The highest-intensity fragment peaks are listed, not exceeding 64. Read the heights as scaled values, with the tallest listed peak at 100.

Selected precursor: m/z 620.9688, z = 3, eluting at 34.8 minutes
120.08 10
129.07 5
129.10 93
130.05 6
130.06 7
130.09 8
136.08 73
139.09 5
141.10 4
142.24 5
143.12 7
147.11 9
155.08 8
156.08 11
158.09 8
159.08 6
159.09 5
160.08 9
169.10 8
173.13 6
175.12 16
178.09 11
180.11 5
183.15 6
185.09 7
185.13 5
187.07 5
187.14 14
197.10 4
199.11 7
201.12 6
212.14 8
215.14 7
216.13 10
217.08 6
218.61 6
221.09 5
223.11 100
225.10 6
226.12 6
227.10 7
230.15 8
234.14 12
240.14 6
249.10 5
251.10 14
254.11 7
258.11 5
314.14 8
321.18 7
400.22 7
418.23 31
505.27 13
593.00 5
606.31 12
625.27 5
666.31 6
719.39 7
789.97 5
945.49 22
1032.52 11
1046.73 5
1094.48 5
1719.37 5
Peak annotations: 147.11 is y1 +K, 234.14 is y2 +S, 321.18 is y3 +S, 418.23 is y4 +P, 505.27 is y5 +S, 606.31 is y6 +T, 1032.52 is y10, 251.10 is b2 +SY, 129.10 is y1-H2O, 130.09 is y1-NH3, 216.13 is y2-H2O, 400.22 is y4-H2O, 223.11 is a2, 159.08 is int GE-CO, 173.13 is int VT-CO, 185.09 is int SP, 187.07 is int GE, 199.11 is int TP, 201.12 is int VT, 212.14 is int TK-H2O, 221.09 is int YG, 227.10 is int PE, 230.15 is int TK, 136.08 is Y immonium
Putative IDs:
1. SYYGETKTPEVTSPSSK: 0.99
Modified residues: none
Precursor error: +3.1 ppm
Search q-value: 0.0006
Precursor neutral mass: 1859.885 Da
Order taken from the database: S1-Y2, Y3-K7, T8-V11

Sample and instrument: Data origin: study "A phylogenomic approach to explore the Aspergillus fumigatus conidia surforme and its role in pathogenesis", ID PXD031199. Sample conditions: material: conidial surface peptides (trypsin shaving); medium: potato dextrose agar. enzyme=trypsin. The peptides were measured on Q Exactive HF.